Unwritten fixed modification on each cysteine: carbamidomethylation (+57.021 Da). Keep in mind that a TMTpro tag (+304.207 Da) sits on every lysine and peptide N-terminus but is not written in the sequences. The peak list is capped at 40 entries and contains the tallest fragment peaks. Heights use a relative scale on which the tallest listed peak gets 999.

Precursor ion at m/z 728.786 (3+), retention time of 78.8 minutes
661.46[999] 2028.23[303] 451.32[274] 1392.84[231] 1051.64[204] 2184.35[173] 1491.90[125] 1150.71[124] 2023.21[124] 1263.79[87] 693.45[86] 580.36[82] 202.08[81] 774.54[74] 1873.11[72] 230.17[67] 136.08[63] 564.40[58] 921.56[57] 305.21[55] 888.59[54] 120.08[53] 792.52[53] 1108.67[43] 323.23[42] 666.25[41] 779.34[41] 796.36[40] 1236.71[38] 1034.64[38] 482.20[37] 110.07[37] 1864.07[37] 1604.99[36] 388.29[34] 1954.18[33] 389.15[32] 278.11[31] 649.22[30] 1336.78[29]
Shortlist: {"AKQDVIEVIEK": "firm, 99%"}
PTMs: only the fixed ones | Chemical formula: C80[13C]21H173N17[15N]6O28 | Cleavages seen: 7 of 10 | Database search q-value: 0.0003 | Source protein: DNA-directed RNA polymerase subunit (Polr2a, D4A5A6) | Residues: 709-719 | Order not shown by the fragments: A1-D4
Annotated peaks: whole tag 305.21; y1+ 451.32; y2+ 580.36; y3+ 693.45; y4+ 792.52; y5+ 921.56; y6+ 1034.64; b4+ 1051.64; b5+ 1150.71; b6+ 1263.79; b7+ 1392.84; b8+ 1491.90; b9+ 1604.99; precursor+ 2184.35

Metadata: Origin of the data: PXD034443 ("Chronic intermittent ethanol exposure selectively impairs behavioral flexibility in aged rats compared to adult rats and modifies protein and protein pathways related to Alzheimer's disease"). Sampled organism(s): Rattus norvegicus. Experimental condition: material: hippocampus; time: young adult (8 weeks old at start); tmt mix: ethanol gavage and water gavage rats; fraction: 4. Digest: trypsin. Spectra were acquired on Q Exactive HF.